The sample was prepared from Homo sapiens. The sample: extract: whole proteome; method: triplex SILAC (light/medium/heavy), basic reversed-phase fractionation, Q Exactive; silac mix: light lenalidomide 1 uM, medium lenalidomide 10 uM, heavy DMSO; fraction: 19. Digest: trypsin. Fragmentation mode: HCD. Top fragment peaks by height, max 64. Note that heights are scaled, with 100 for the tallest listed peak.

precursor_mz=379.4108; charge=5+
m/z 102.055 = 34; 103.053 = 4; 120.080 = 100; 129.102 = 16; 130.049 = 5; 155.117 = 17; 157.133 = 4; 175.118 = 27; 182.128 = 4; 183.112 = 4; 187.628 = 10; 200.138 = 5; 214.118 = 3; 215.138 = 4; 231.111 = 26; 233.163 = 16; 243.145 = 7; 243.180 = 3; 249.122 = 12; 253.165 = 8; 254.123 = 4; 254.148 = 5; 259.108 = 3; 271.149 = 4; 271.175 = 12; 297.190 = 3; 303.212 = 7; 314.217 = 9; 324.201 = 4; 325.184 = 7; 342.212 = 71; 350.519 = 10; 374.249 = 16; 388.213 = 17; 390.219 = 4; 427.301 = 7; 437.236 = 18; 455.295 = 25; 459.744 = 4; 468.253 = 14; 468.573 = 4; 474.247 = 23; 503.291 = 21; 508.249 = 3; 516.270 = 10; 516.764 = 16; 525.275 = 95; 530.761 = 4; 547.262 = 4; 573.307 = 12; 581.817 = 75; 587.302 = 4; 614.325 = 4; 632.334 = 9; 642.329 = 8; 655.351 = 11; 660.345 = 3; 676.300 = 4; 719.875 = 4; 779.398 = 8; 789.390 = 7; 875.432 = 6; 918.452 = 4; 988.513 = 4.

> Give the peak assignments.
175.118 y1 | 303.212 y2 | 374.249 y3 | 187.628 y3++ | 503.291 y4 | 632.334 y5 | 779.398 y6 | 468.253 y7++ | 525.275 y8++ | 350.519 y8+++ | 581.817 y9++ | 388.213 y9+++ | 655.351 y10++ | 437.236 y10+++ | 719.875 y11++ | 200.138 b2 | 271.175 b3 | 342.212 b4 | 455.295 b5 | 243.145 y4-H2O++ | 614.325 y5-H2O | 459.744 y7-NH3++ | 516.270 y8-H2O++ | 516.764 y8-NH3++ | 573.307 y9-NH3++ | 182.128 b2-H2O | 183.112 b2-NH3 | 253.165 b3-H2O | 254.148 b3-NH3 | 324.201 b4-H2O | 325.184 b4-NH3 | 243.180 a3 | 314.217 a4 | 427.301 a5 | 214.118 int(AAA) | 271.149 int(NR) | 547.262 int(NRFE) | 102.055 imm(E) | 120.080 imm(F)

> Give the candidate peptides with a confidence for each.
KAAALEFLNRFEEAKR, 0.99

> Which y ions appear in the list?
y1, y2, y3, y4, y5, y6, y7, y8, y9, y10 and y11.

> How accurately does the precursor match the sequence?
A theoretical m/z of 379.4126 puts the error at -4.9 ppm.